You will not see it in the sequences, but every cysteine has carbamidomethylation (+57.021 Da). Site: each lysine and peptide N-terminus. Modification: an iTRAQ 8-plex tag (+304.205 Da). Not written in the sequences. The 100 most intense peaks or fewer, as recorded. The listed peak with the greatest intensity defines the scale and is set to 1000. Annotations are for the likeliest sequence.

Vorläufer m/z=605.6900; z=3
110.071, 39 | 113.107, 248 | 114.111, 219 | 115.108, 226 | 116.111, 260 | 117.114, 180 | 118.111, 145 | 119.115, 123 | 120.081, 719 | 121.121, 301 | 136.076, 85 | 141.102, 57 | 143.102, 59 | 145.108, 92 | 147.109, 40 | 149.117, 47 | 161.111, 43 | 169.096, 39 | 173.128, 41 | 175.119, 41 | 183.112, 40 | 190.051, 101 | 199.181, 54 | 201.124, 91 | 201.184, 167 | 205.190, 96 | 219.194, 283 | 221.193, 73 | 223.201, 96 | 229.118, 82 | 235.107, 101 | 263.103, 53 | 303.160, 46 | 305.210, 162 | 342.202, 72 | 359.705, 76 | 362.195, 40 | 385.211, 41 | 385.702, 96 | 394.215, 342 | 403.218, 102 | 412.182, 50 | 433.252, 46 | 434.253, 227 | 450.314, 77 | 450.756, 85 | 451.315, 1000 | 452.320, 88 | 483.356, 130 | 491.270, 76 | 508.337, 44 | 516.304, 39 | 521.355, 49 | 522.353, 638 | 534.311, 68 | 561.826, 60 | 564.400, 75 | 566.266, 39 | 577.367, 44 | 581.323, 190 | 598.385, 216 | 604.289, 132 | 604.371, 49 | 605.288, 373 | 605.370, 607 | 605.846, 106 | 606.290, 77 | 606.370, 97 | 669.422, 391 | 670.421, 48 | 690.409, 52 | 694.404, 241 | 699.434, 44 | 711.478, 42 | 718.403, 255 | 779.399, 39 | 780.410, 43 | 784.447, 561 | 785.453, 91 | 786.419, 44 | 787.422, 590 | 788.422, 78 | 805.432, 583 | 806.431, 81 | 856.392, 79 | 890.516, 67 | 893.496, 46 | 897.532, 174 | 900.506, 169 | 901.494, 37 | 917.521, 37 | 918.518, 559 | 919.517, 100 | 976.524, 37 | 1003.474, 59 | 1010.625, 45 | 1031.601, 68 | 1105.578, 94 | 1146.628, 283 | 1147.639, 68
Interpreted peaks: y(1) +K (451.315), y(2) +A (522.353), y(3) +F (669.422), y(4) +D (784.447), y(5) +I (897.532), y(6) +L (1010.625), b(1) +E (434.253), b(2) +G (491.270), b(4) +NL (718.403), b(5) +S (805.432), b(6) +L (918.518), b(7) +I (1031.601), b(8) +D (1146.628), b(5)-H2O (787.422), b(6)-H2O (900.506), b(6)-NH3 (901.494), a(4) (690.409), a(6) (890.516), internal LS-CO (173.128), internal LS-H2O (183.112), internal LS (201.124), internal ID (229.118), internal DF-CO (235.107), internal DF (263.103), internal LID (342.202), tag ion (305.210), reporter ion (113.107), reporter ion (114.111), reporter ion (115.108), reporter ion (116.111), reporter ion (117.114), reporter ion (118.111), reporter ion (119.115), reporter ion (121.121), y(1) isotope (452.320), y(3) isotope (670.421), y(4) isotope (785.453), b(5)-H2O isotope (788.422), b(5) isotope (806.431), b(6) isotope (919.517), b(8) isotope (1147.639)
Sequences that fit:
- EGNLSLIDFAK, probability 99%
Mods: only the fixed ones
Elemental formula: C68[13C]14H135N19[15N]2O24
Precursor mass error: +4.5 ppm
Intensity explained: 58%
Bond coverage: 9 of 10
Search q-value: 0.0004
Protein's organism: Phaeodactylum tricornutum
Precursor neutral mass: 1814.048 Da

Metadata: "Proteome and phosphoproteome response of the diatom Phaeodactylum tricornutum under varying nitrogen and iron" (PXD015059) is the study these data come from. This one is from Phaeodactylum tricornutum. Sample conditions: material: cells. Cleavage enzyme: trypsin. The peptides were measured on LTQ Orbitrap Velos.